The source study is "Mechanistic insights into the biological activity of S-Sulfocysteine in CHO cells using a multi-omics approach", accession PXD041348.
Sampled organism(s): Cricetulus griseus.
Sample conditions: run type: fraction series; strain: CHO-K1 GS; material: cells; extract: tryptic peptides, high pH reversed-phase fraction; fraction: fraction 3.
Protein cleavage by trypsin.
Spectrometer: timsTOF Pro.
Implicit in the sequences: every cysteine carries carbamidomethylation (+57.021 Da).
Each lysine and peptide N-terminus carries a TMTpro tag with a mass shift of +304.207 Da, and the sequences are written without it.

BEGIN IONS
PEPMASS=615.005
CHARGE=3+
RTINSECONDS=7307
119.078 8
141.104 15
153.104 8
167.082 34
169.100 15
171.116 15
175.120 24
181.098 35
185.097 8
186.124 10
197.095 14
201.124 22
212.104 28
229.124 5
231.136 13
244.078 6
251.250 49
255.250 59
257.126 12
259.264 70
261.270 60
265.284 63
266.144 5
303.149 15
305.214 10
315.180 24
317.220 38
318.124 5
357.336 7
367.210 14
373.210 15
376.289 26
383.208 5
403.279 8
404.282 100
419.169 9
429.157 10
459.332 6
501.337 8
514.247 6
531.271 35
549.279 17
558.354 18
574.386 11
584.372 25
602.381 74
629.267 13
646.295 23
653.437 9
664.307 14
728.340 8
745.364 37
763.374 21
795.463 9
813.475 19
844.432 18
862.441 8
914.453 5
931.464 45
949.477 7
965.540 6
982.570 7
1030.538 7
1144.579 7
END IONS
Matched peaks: no ion series assigned
Candidates, best first: unidentified